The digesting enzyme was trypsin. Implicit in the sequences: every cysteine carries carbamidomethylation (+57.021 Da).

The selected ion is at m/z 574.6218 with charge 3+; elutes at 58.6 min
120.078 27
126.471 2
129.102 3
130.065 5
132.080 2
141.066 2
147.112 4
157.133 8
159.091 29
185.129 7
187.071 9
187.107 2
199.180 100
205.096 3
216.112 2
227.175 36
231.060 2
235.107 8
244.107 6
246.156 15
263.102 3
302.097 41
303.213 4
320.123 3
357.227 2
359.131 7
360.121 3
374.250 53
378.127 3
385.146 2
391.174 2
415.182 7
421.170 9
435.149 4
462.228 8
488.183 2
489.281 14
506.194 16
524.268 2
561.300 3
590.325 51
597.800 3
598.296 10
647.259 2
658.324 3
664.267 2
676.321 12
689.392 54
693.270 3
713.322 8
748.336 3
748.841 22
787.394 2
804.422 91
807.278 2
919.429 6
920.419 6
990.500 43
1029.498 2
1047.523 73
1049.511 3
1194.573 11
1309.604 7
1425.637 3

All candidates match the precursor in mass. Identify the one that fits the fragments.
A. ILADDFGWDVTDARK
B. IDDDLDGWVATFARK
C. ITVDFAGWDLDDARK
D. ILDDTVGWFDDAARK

A, that is, ILADDFGWDVTDARK. Matches (b and y ions) = 15 for A, 3 for B, 4 for C and 6 for D.

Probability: 99%
Peak identities:
m/z 120.078: imm(F)
m/z 129.102: y1-H2O+
m/z 147.112: y1+
m/z 157.133: int LA-CO
m/z 159.091: imm(W)
m/z 185.129: int LA
m/z 187.071: int AD
m/z 199.180: a2+
m/z 205.096: int FG
m/z 216.112: int GW-CO
m/z 227.175: b2+
m/z 231.060: int DD
m/z 235.107: int DF-CO
m/z 244.107: int GW
m/z 263.102: int DF
m/z 302.097: int ADD
m/z 303.213: y2+
m/z 320.123: int DFG
m/z 357.227: y3-NH3+
m/z 374.250: y3+
m/z 378.127: int DDF
m/z 391.174: int FGW
m/z 415.182: int LADD
m/z 435.149: int DDFG
m/z 489.281: y4+
m/z 524.268: y9++
m/z 590.325: y5+
m/z 597.800: y10++
m/z 689.392: y6+
m/z 748.336: y13++
m/z 787.394: y7-NH3+
m/z 804.422: y7+
m/z 990.500: y8+
m/z 1029.498: y9-H2O+
m/z 1047.523: y9+
m/z 1194.573: y10+
m/z 1309.604: y11+